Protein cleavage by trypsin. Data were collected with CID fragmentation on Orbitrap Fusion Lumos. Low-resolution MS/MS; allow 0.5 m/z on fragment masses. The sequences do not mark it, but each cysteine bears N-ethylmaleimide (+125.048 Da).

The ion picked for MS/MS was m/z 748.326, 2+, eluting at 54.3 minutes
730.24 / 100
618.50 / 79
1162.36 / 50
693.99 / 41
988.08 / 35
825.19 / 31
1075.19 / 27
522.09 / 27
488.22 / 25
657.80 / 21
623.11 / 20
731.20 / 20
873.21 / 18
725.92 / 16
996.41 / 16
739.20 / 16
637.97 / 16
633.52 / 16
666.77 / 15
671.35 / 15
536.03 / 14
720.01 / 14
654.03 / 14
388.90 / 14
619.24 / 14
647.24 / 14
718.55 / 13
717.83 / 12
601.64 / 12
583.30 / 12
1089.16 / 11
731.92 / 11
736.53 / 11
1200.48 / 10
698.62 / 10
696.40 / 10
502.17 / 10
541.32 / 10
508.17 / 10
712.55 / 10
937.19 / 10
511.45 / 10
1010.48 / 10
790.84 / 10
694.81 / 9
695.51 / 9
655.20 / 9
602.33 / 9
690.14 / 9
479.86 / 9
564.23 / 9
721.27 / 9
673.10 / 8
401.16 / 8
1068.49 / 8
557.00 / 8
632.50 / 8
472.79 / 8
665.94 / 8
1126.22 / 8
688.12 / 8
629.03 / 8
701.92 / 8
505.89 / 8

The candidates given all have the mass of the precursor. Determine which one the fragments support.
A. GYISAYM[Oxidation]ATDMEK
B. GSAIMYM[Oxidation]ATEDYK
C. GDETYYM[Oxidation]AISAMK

Chosen: A (GYISAYM[Oxidation]ATDMEK). Looking at matched b and y ions, we get 10 for A, 5 for B and 1 for C.

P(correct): 99%
Fragment matches:
522.09	y4
623.11	y5
629.03	y11-18^2
693.99	y6
694.81	y6 isotope
739.20	parent-18^2
873.21	b8
1075.19	y9
1162.36	y10